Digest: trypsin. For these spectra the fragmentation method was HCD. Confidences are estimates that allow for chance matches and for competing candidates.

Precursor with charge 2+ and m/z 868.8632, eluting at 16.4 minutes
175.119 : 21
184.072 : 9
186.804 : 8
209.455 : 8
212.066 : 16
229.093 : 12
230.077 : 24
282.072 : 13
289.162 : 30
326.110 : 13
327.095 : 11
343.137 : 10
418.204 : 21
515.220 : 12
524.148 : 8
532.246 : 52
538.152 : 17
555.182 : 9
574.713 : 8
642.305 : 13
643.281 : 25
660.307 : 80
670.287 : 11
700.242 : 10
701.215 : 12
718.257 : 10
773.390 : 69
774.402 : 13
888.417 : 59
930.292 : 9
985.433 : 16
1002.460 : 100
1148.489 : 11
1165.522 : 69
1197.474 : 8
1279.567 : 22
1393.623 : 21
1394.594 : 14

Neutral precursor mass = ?
The m/z less the proton mass (1.00728), all multiplied by 2, is 1735.712 Da.

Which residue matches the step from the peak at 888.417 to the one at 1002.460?
Observed difference: 114.043. Matching residue: asparagine (N). Residue mass: 114.043.

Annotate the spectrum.
175.119 = y1 +R | 289.162 = y2 +N | 418.204 = y3 +E | 532.246 = y4 +N | 660.307 = y5 +Q | 773.390 = y6 +I | 888.417 = y7 +D | 1002.460 = y8 +N | 1165.522 = y9 +Y | 1279.567 = y10 +N | 230.077 = b2 +DN | 515.220 = y4-NH3 | 643.281 = y5-NH3 | 985.433 = y8-NH3 | 1148.489 = y9-NH3 | 212.066 = b2-H2O | 326.110 = b3-H2O | 327.095 = b3-NH3 | 555.182 = b5-NH3 | 229.093 = int. NN | 343.137 = int. NNN

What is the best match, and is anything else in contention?
DNNNNYNDIQNENR [0.99]

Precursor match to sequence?
Calc. m/z 868.8646, error -1.6 ppm.

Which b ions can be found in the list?
b2.

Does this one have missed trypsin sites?
None present.